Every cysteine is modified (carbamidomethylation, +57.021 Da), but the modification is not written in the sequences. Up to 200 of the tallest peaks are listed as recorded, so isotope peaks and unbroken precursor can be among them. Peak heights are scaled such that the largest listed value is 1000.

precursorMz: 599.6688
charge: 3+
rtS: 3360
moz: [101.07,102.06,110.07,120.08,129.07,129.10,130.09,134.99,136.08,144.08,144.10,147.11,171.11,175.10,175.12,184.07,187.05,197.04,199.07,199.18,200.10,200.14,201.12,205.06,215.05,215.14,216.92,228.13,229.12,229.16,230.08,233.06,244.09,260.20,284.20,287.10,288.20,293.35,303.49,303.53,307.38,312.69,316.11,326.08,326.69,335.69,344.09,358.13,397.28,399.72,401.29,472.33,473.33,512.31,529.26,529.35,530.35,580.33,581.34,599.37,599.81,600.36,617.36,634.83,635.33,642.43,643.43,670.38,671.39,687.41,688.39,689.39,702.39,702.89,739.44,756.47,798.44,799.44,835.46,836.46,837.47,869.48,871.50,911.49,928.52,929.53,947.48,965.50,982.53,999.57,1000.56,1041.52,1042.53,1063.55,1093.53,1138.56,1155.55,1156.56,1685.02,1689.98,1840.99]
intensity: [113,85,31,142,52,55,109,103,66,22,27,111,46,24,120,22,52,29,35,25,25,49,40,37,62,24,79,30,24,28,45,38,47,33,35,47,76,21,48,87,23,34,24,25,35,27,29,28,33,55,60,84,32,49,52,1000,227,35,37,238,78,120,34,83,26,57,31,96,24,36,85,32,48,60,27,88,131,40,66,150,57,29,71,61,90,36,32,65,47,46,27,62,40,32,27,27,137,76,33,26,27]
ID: KLLDQ(deam)AQAGDNIGALLR
Confidence: good
Elemental formula: C77H133N23O26
Mass error: +3.0 ppm
Cleavages seen: 11 of 16
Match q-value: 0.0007
Protein: Elongation factor Tu (tuf, A0A3D9HUE5)
Position in protein: 267-283
Precursor neutral mass: 1795.985 Da
Residues whose order the peaks leave open: K1-A6
Labelled peaks:
mz,ion
175.12,y1+ +R
288.20,y2+ +L
401.29,y3+ +L
472.33,y4+ +A
529.35,y5+ +G
642.43,y6+ +I
756.47,y7+ +N
871.50,y8+ +D
928.52,y9+ +G
999.57,y10+ +A
670.38,b6+
335.69,b6++
798.44,b7+ +Q
399.72,b7++
869.48,b8+ +A
1041.52,b10+ +GD
1155.55,b11+ +N
634.83,b12++ +I
739.44,y7-NH3+
911.49,y9-NH3+
982.53,y10-NH3+
581.34,b5-H2O+
326.69,b6-H2O++
129.07,internal AG
171.11,internal IG
200.10,internal AQ
200.14,internal NI-CO
201.12,internal LD-CO
228.13,internal NI
229.12,internal LD
230.08,internal DN
244.09,internal AGD
287.10,internal GDN
316.11,internal DQ(deam)A
358.13,internal AGDN
101.07,imm. Q
473.33,y4+ isotope
530.35,y5+ isotope
635.33,b12++ isotope
643.43,y6+ isotope
671.39,b6+ isotope
799.44,b7+ isotope
929.53,y9+ isotope
1000.56,y10+ isotope
1042.53,b10+ isotope
1156.56,b11+ isotope

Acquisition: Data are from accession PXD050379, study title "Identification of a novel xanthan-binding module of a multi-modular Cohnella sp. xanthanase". Material from Cohnella sp. was analysed. Culture supernatants in LDS buffer, short NuPAGE run, in-gel trypsin digestion; nanoLC C18 110 min gradient on Q Exactive HF-X, positive DDA HCD; MaxQuant LFQ. Proteins were digested with trypsin. Fragmentation used: HCD.